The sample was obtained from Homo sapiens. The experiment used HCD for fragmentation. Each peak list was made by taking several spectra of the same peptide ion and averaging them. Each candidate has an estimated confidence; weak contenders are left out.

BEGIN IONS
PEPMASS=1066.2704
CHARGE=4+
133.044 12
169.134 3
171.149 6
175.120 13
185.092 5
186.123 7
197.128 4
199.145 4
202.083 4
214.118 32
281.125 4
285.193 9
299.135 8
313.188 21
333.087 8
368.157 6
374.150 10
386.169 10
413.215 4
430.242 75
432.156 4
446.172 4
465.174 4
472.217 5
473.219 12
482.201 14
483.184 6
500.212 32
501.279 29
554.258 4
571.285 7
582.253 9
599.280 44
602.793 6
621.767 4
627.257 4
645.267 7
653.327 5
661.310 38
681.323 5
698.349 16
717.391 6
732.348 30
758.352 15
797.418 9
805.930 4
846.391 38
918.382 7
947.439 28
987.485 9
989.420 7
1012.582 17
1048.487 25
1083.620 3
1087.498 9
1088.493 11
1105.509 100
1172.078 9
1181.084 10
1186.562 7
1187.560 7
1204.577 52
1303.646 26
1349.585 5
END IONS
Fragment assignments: {"y1": 175.120, "y4": 430.242, "y5": 501.279, "y6": 661.310, "y7": 732.348, "y8": 846.391, "y9": 947.439, "y10": 1048.487, "y11": 1105.509, "y12": 1204.577, "y12²⁺": 602.793, "y13": 1303.646, "b3": 214.118, "b4": 313.188, "b5": 473.219, "b7": 645.267, "b8": 758.352, "b9": 918.382, "b10": 989.420, "b14": 1349.585, "b24²⁺": 1181.084, "y4-NH3": 413.215, "y11-H2O": 1087.498, "y12-H2O": 1186.562, "y12-NH3": 1187.560, "b7-H2O": 627.257, "b24-H2O²⁺": 1172.078, "a3": 186.123, "a4": 285.193, "internal-PV-CO": 169.134, "internal-VV-CO": 171.149, "internal-PS": 185.092, "internal-PV": 197.128, "internal-VV": 199.145, "internal-SN": 202.083, "internal-PSN-H2O": 281.125, "internal-PSN": 299.135, "internal-C[Carbamidomethyl]GD": 333.087, "internal-PSNS": 386.169, "internal-VC[Carbamidomethyl]GD": 432.156, "internal-C[Carbamidomethyl]GDL": 446.172, "internal-PSNSN": 500.212, "internal-PSNSNV": 599.280, "imm. C(cam)": 133.044, "y11-H2O iso1": 1088.493}
Candidates:
* GGVVC[Carbamidomethyl]GDLC[Carbamidomethyl]ASTTAPVVSTRVSSVPSNSNVVVGTTNAC[Carbamidomethyl]APSAR, 0.90
Molecular formula: C173H293N55O64S3; Theoretical neutral mass: 4261.0526 Da; Explained intensity: 85%; Species: Homo sapiens